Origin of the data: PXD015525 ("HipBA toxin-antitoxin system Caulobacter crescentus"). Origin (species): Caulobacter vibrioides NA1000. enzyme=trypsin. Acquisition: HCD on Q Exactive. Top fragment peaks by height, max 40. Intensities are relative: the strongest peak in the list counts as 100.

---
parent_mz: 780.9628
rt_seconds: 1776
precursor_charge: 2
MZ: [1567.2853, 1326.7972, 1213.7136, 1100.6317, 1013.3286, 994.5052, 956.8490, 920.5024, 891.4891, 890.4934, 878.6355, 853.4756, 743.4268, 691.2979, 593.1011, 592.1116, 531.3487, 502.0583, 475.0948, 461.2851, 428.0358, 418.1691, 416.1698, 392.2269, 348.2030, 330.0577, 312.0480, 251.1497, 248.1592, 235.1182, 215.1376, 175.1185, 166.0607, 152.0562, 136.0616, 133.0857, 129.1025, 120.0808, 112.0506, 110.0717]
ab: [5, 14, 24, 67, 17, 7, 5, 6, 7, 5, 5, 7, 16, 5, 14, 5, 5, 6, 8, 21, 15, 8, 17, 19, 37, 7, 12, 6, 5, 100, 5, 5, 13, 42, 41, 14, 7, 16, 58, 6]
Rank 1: PHILPIFPDGLITK (0.99)
Precursor error: +2.2 ppm
Explained intensity: 49%
Backbone bonds with an ion: 7 of 13
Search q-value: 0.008
Species: Caulobacter vibrioides
Order taken from the database: P1-H2, P5-I6, P8-D9, G10-I12, T13-K14
Fragment assignments:
- y_2 +TK, 248.1592
- y_5 +GLI, 531.3487
- y_7 +PD, 743.4268
- y_8 +F, 890.4934
- y_10 +PI, 1100.6317
- y_11 +L, 1213.7136
- y_12 +I, 1326.7972
- b_2 +PH, 235.1182
- b_3 +I, 348.2030
- b_4 +L, 461.2851
- y_1-H2O, 129.1025
- int. IT, 215.1376
- int. HI, 251.1497
- imm. H, 110.0717
- imm. F, 120.0808